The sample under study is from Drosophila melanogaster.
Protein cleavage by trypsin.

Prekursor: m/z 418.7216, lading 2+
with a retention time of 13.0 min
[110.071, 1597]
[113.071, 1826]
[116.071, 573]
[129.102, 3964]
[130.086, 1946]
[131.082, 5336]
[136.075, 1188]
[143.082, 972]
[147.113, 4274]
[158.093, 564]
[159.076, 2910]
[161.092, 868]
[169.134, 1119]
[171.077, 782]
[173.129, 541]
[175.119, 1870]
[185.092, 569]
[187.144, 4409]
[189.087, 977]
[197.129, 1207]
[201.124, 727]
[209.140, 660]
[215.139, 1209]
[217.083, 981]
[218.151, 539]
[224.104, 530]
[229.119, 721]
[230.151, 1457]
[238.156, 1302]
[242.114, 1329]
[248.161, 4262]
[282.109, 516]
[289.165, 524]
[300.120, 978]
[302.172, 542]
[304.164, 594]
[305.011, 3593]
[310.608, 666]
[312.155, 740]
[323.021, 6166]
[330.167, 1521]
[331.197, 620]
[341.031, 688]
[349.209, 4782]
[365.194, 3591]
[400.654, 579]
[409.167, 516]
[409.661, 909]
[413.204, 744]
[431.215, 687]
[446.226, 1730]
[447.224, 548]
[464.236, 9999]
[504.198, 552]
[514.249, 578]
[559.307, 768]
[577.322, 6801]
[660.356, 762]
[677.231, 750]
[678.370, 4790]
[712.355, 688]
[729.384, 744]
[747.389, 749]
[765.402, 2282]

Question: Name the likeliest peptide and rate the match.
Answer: ASTIDTTK
How sure: confident, 99%

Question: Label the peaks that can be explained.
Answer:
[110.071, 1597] ?
[113.071, 1826] ?
[116.071, 573] ?
[129.102, 3964] y1-H2O
[130.086, 1946] y1-NH3
[131.082, 5336] a2
[136.075, 1188] ?
[143.082, 972] ?
[147.113, 4274] y1
[158.093, 564] ?
[159.076, 2910] b2
[161.092, 868] int(ST-CO)
[169.134, 1119] ?
[171.077, 782] int(ST-H2O)
[173.129, 541] ?
[175.119, 1870] ?
[185.092, 569] ?
[187.144, 4409] int(TI-CO)
[189.087, 977] int(ST)
[197.129, 1207] int(TI-H2O)
[201.124, 727] int(ID-CO)
[209.140, 660] ?
[215.139, 1209] int(TI)
[217.083, 981] int(DT)
[218.151, 539] ?
[224.104, 530] ?
[229.119, 721] int(ID)
[230.151, 1457] y2-H2O
[238.156, 1302] ?
[242.114, 1329] b3-H2O
[248.161, 4262] y2
[282.109, 516] ?
[289.165, 524] y5++
[300.120, 978] ?
[302.172, 542] int(STI)
[304.164, 594] ?
[305.011, 3593] ?
[310.608, 666] ?
[312.155, 740] int(TID-H2O)
[323.021, 6166] ?
[330.167, 1521] int(TID)
[331.197, 620] y3-H2O
[341.031, 688] ?
[349.209, 4782] y3
[365.194, 3591] ?
[400.654, 579] ?
[409.167, 516] ?
[409.661, 909] ?
[413.204, 744] ?
[431.215, 687] int(TIDT)
[446.226, 1730] y4-H2O
[447.224, 548] ?
[464.236, 9999] y4
[504.198, 552] ?
[514.249, 578] ?
[559.307, 768] y5-H2O
[577.322, 6801] y5
[660.356, 762] y6-H2O
[677.231, 750] ?
[678.370, 4790] y6
[712.355, 688] ?
[729.384, 744] ?
[747.389, 749] y7-H2O
[765.402, 2282] y7

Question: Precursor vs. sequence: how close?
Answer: Theoretical m/z 418.7216; mass error -0.1 ppm.